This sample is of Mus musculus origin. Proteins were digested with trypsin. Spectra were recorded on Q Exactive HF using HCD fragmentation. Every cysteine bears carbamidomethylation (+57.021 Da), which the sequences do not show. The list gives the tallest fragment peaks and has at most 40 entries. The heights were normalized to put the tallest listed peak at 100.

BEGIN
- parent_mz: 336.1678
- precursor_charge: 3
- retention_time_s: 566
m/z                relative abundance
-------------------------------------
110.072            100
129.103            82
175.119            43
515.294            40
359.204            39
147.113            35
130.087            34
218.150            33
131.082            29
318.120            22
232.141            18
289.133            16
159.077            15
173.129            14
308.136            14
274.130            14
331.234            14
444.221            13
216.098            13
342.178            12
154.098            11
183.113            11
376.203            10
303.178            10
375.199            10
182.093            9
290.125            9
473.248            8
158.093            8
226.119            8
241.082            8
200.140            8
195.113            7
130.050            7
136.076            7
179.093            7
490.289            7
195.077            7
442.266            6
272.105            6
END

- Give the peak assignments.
  - y1, 147.113
- y2, 218.150
- y3, 331.234
- b2, 289.133
- y1-H2O, 129.103
- y1-NH3, 130.087
- y2-H2O, 200.140
- y4-H2O, 442.266
- b2-NH3, 272.105

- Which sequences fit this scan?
  KCEEELAK, probability 98%

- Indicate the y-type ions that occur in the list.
  y1, y2 and y3.

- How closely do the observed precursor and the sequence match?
  Error +1.5 ppm vs. calculated m/z 336.1673.

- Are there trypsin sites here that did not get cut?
  Uncut after K1; total 1.

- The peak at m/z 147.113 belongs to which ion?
  m/z 147.113 is assigned as y1, that is, the last residue (K), charge 1+.